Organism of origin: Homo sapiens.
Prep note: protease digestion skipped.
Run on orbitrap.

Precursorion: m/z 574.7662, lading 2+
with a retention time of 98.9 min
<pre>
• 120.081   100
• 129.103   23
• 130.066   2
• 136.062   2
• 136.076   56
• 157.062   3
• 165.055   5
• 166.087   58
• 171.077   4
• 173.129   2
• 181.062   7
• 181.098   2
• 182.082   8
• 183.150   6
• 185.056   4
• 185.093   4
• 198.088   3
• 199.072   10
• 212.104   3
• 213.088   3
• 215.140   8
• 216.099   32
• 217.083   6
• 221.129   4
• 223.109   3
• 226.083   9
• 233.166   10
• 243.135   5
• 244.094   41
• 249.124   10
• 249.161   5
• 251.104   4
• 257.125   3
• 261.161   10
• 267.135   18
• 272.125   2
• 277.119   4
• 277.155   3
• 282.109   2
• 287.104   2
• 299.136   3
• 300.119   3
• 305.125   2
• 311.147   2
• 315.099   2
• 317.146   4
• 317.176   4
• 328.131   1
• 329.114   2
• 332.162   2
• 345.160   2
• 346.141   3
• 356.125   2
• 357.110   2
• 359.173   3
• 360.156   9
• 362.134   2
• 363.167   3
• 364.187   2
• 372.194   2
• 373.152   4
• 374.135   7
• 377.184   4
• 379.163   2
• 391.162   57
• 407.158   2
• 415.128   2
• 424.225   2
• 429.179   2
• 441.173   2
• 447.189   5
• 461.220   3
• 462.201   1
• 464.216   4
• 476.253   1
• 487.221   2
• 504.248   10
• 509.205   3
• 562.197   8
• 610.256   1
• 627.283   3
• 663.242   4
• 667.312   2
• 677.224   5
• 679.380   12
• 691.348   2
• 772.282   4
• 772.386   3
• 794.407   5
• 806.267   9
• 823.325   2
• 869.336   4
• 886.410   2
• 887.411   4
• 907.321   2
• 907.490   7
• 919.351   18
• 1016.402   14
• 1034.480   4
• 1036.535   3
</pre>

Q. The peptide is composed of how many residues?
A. Number of residues: 9.

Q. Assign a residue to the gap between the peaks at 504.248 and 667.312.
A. The step is 163.064; tyrosine (Y) has residue mass 163.063 and matches it.

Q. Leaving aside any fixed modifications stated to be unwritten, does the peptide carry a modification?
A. No, none to report.

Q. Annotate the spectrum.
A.
166.087  y1 +F
267.135  y2 +T
1034.480  y8
244.094  b2 +NE
391.162  b3 +F
504.248  b4 +L
667.312  b5 +Y
249.124  y2-18
377.184  y3-18
464.216  y4-18
627.283  y5-18
226.083  b2-18
373.152  b3-18
374.135  b3-17
487.221  b4-17
216.099  a2
363.167  a3
476.253  a4
223.109  internal YS-28
233.166  internal FL-28
249.161  internal LY-28
251.104  internal YS
261.161  internal FL
277.119  internal EF
277.155  internal LY
299.136  internal SQT-18
317.146  internal SQT
364.187  internal LYS
379.163  internal YSQ
424.225  internal FLY
120.081  Imm-F
136.076  Imm-Y

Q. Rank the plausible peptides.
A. NEFLYSQTF
Confidence in the match: 0.99

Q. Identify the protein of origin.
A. T-box transcription factor TBX4 (TBX4, P57082), residues 514 to 522.

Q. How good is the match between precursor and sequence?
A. Referenced to the computed m/z of 574.7666, the error is -0.6 ppm.

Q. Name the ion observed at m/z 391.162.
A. m/z: 391.162 | Ion: b3 | Description: the first 3 residues (NEF), charge 1+

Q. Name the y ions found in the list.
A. y1, y2 and y8.